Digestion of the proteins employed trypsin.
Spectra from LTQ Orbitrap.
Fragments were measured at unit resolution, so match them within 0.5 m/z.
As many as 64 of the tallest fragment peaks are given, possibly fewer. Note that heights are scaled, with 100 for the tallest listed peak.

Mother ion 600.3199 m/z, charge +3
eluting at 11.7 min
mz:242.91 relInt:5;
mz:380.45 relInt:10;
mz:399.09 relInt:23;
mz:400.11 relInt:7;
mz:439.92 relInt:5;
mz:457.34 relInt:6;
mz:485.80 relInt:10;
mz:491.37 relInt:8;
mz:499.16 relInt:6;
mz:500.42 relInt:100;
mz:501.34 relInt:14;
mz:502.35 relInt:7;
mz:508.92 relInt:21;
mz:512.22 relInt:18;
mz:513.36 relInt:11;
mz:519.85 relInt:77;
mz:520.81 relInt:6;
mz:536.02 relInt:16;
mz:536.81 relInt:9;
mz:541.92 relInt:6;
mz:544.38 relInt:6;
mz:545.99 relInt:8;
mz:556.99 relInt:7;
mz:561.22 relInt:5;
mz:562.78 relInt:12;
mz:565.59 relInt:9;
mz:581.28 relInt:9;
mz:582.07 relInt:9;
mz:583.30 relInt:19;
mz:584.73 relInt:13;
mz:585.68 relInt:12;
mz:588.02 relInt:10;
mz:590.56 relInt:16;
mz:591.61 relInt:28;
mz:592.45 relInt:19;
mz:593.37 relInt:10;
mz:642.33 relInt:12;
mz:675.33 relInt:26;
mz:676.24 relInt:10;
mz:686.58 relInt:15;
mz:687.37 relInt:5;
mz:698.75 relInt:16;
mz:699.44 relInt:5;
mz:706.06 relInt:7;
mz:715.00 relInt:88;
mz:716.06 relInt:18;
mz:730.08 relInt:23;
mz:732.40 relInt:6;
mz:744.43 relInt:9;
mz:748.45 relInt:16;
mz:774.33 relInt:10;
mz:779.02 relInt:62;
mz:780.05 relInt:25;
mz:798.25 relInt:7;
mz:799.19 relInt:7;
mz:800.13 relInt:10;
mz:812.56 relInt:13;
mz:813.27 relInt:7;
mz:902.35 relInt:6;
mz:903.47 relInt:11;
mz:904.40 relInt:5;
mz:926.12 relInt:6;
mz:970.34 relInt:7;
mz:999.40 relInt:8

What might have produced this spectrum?
1. IEKGPNGTVEVYISHR, probability 0.99

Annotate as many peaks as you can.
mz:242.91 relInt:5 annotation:b2;
mz:380.45 relInt:10 annotation:?;
mz:399.09 relInt:23 annotation:y3;
mz:400.11 relInt:7 annotation:y3 isotope;
mz:439.92 relInt:5 annotation:?;
mz:457.34 relInt:6 annotation:?;
mz:485.80 relInt:10 annotation:?;
mz:491.37 relInt:8 annotation:?;
mz:499.16 relInt:6 annotation:?;
mz:500.42 relInt:100 annotation:?;
mz:501.34 relInt:14 annotation:?;
mz:502.35 relInt:7 annotation:?;
mz:508.92 relInt:21 annotation:?;
mz:512.22 relInt:18 annotation:y4;
mz:513.36 relInt:11 annotation:?;
mz:519.85 relInt:77 annotation:y14^3;
mz:520.81 relInt:6 annotation:?;
mz:536.02 relInt:16 annotation:?;
mz:536.81 relInt:9 annotation:?;
mz:541.92 relInt:6 annotation:?;
mz:544.38 relInt:6 annotation:?;
mz:545.99 relInt:8 annotation:?;
mz:556.99 relInt:7 annotation:?;
mz:561.22 relInt:5 annotation:?;
mz:562.78 relInt:12 annotation:b11^2 or y15^3;
mz:565.59 relInt:9 annotation:?;
mz:581.28 relInt:9 annotation:y10^2;
mz:582.07 relInt:9 annotation:?;
mz:583.30 relInt:19 annotation:?;
mz:584.73 relInt:13 annotation:?;
mz:585.68 relInt:12 annotation:?;
mz:588.02 relInt:10 annotation:?;
mz:590.56 relInt:16 annotation:?;
mz:591.61 relInt:28 annotation:?;
mz:592.45 relInt:19 annotation:?;
mz:593.37 relInt:10 annotation:?;
mz:642.33 relInt:12 annotation:?;
mz:675.33 relInt:26 annotation:y5;
mz:676.24 relInt:10 annotation:y5 isotope;
mz:686.58 relInt:15 annotation:y12^2;
mz:687.37 relInt:5 annotation:?;
mz:698.75 relInt:16 annotation:?;
mz:699.44 relInt:5 annotation:?;
mz:706.06 relInt:7 annotation:?;
mz:715.00 relInt:88 annotation:y13^2;
mz:716.06 relInt:18 annotation:?;
mz:730.08 relInt:23 annotation:?;
mz:732.40 relInt:6 annotation:?;
mz:744.43 relInt:9 annotation:b14^2;
mz:748.45 relInt:16 annotation:?;
mz:774.33 relInt:10 annotation:y6;
mz:779.02 relInt:62 annotation:y14^2;
mz:780.05 relInt:25 annotation:?;
mz:798.25 relInt:7 annotation:?;
mz:799.19 relInt:7 annotation:?;
mz:800.13 relInt:10 annotation:?;
mz:812.56 relInt:13 annotation:?;
mz:813.27 relInt:7 annotation:?;
mz:902.35 relInt:6 annotation:?;
mz:903.47 relInt:11 annotation:y7;
mz:904.40 relInt:5 annotation:y7 isotope;
mz:926.12 relInt:6 annotation:?;
mz:970.34 relInt:7 annotation:?;
mz:999.40 relInt:8 annotation:?